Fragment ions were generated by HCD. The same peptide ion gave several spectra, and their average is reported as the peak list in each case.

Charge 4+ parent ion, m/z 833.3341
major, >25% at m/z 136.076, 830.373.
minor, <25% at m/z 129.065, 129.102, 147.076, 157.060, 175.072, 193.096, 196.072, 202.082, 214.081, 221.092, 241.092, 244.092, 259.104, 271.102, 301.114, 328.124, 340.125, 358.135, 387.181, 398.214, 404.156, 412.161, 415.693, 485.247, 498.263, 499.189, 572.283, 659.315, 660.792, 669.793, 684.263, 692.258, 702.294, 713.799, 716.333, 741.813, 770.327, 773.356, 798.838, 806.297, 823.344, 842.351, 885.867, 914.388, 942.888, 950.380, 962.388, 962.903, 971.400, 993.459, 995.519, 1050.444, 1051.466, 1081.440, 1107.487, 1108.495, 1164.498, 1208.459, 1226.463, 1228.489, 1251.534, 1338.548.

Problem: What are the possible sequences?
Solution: SSSGGYGGGSSGGGGGGYGGGSSGGGSSSGGGYGGGSSSGGHK
How sure: very high
Other possibilities: none in contention

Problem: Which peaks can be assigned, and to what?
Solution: 398.214 [y4] | 485.247 [y5] | 572.283 [y6] | 659.315 [y7] | 716.333 [y8] | 773.356 [y9] | 387.181 [y9^2] | 830.373 [y10] | 415.693 [y10^2] | 1050.444 [y12] | 1107.487 [y13] | 1164.498 [y14] | 1251.534 [y15] | 1338.548 [y16] | 669.793 [y16^2] | 741.813 [y18^2] | 770.327 [y19^2] | 798.838 [y20^2] | 842.351 [y21^2] | 885.867 [y22^2] | 914.388 [y23^2] | 942.888 [y24^2] | 971.400 [y25^2] | 702.294 [y26^3] | 1081.440 [y27^2] | 175.072 [b2] | 1226.463 [b17] | 129.102 [y1-H2O] | 660.792 [y16-H2O^2] | 962.388 [y25-H2O^2] | 962.903 [y25-NH3^2] | 157.060 [b2-H2O] | 244.092 [b3-H2O] | 301.114 [b4-H2O] | 358.135 [b5-H2O] | 692.258 [b9-H2O] | 1208.459 [b17-H2O] | 147.076 [a2] | 193.096 [GY-CO internal] | 202.082 [SGG internal] | 221.092 [GY internal] | 259.104 [GGGS internal] | 136.076 [Imm-Y] | 1108.495 [y13 M+1]

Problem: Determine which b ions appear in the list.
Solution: b2 and b17.

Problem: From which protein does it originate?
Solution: Keratin, type I cytoskeletal 10 (KRT10, P13645), residues 525 to 567.

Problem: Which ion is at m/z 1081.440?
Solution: m/z 1081.440 is identified as y27^2, representing the last 27 residues (GYGGGSSGGGSSSGGGYGGGSSSGGHK), charge 2+.